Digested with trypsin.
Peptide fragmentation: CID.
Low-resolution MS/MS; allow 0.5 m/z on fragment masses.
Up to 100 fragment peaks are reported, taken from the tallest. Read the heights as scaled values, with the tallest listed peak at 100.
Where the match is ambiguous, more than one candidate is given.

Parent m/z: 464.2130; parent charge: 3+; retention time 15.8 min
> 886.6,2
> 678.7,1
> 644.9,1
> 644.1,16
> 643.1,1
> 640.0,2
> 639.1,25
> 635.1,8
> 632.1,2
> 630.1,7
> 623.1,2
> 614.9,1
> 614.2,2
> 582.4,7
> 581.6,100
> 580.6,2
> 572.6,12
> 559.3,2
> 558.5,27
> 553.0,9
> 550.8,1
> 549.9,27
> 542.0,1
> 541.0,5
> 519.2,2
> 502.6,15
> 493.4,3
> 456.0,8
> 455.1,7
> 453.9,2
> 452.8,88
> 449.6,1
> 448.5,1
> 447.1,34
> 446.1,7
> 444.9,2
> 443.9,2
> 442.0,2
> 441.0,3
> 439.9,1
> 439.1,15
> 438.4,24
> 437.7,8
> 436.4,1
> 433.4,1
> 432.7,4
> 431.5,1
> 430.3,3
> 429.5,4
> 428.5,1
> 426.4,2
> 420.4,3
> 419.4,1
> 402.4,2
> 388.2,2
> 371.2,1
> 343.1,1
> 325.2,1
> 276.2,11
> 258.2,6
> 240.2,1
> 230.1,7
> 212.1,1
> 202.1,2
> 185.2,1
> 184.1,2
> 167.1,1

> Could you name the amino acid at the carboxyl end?
K, that is, lysine.

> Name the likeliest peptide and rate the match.
NDGTEAFHKDEK (confident)

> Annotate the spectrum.
202.1: a2
230.1: b2
258.2: y2-H2O
276.2: y2
437.7: y7++
493.4: y8-H2O++
502.6: y8++
553.0: y9++
558.5: b10++
572.6: y10-H2O++ or y10-NH3++
581.6: y10++
639.1: y11++

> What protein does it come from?
Listeria/Bacterioides repeat-containing protein (SAMN02745229_03511, A0A1M6DFM6, Butyrivibrio fibrisolvens), residues 1446 to 1457.

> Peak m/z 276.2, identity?
At m/z 276.2 the ion is y2, which denotes the last 2 residues (EK), charge 1+.

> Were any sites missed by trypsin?
1 in total, after K9.

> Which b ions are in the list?
b2 and b10.